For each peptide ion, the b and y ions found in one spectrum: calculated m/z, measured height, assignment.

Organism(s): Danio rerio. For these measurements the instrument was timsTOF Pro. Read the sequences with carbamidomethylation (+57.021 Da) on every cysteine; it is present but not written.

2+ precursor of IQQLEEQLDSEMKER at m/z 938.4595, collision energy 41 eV
1) 242.150;692 <b2>
2) 304.162;871 <y2>
3) 370.208;512 <b3>
4) 432.257;884 <y3>
5) 483.293;999 <b4>
6) 563.297;960 <y4>
7) 612.335;922 <b5>
8) 692.340;256 <y5>
9) 741.378;538 <b6>
10) 779.372;525 <y6>
11) 869.436;320 <b7>
12) 894.399;948 <y7>
13) 982.520;320 <b8>
14) 1007.483;320 <y8>
15) 1097.547;371 <b9>
16) 1135.541;371 <y9>
17) 1184.579;154 <b10>
18) 1264.584;154 <y10>
19) 1313.622;525 <b11>

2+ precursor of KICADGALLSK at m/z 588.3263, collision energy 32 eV
1) 234.145;187 <y2>
2) 242.186;106 <b2>
3) 347.229;456 <y3>
4) 402.217;176 <b3>
5) 460.313;429 <y4>
6) 473.254;81 <b4>
7) 531.350;128 <y5>
8) 588.281;161 <b5>
9) 588.372;178 <y6>
10) 645.302;134 <b6>
11) 703.398;480 <y7>
12) 716.340;632 <b7>
13) 774.436;440 <y8>
14) 829.424;999 <b8>
15) 934.466;913 <y9>
16) 942.508;218 <b9>
17) 1029.540;218 <b10>
18) 1047.550;253 <y10>

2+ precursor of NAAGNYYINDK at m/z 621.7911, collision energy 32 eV
1) 186.087;157 <b2>
2) 257.124;343 <b3>
3) 262.140;58 <y2>
4) 314.146;134 <b4>
5) 376.183;999 <y3>
6) 428.189;197 <b5>
7) 489.267;616 <y4>
8) 591.252;203 <b6>
9) 652.330;441 <y5>
10) 754.315;52 <b7>
11) 815.393;128 <y6>
12) 929.436;325 <y7>
13) 986.458;203 <y8>
14) 1057.495;226 <y9>
15) 1128.532;64 <y10>